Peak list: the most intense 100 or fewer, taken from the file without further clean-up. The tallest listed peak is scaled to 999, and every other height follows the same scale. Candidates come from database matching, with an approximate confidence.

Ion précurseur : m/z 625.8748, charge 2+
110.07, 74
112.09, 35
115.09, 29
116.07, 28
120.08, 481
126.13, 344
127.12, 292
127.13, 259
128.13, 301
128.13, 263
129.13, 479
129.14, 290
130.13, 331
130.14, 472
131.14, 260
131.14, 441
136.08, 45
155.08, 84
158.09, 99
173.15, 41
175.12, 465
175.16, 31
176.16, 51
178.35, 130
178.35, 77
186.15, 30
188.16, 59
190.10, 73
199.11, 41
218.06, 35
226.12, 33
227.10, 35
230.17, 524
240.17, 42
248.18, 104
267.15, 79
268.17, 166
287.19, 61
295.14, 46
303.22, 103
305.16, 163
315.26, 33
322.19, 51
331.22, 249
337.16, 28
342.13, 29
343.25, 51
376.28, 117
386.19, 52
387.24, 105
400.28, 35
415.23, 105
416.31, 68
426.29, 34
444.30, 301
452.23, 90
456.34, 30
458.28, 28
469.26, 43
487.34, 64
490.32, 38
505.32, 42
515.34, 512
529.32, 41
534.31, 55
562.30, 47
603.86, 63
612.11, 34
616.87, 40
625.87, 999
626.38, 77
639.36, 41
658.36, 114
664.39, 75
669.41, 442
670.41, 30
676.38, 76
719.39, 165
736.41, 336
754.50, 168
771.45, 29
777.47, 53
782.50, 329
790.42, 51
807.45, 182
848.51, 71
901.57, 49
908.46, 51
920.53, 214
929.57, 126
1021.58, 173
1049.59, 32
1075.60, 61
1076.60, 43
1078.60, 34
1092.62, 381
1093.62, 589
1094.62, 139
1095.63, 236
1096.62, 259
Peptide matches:
1) [+229.1629]-TLAPGLFFR (0.99)
Modifications: a TMT 6/10/11-plex tag on the N-terminus; Formula: C58[13C]4H96N13[15N]O13; Calculated monoisotopic mass: 1249.7386 Da; Share of listed intensity explained: 72%; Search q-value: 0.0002; Protein: Dehydrogenase/reductase SDR family member 7B (Dhrs7b, Q99J47); Organism: Mus musculus; Stretches of unproven order: none
Explained peaks:
112.09,Imm-R-NH3
120.08,Imm-F
126.13,reporter ion
127.12,reporter ion
127.13,reporter ion
128.13,reporter ion
128.13,reporter ion
129.13,reporter ion
129.14,reporter ion
130.13,reporter ion
130.14,reporter ion
131.14,reporter ion
131.14,reporter ion
155.08,internal PG
158.09,y1-NH3
175.12,y1
226.12,internal APG
230.17,tag ion
267.15,internal FF-CO
268.17,internal PGL
295.14,internal FF
303.22,a1
305.16,y2-NH3
322.19,y2
331.22,b1
415.23,internal PGLF
416.31,a2
426.29,b2-H2O
444.30,b2
452.23,y3-NH3
469.26,y3
487.34,a3
515.34,b3
562.30,internal PGLFF
616.87,parent-H2O++
625.87,parent++
626.38,parent++ iso1
639.36,y5
669.41,b5
670.41,b5 iso1
719.39,y6-NH3
736.41,y6
754.50,a6
782.50,b6
790.42,y7-NH3
807.45,y7
901.57,a7
920.53,y8
929.57,b7

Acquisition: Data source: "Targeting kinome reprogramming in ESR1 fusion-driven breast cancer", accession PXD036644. Species listed for the study: Homo sapiens and Mus musculus. Recorded for this sample: material: patient-derived xenograft tumor; clinical group: ER-positive breast cancer; fraction: 04. The digest was prepared with trypsin. The instrument was LTQ Orbitrap, and the fragmentation method was HCD.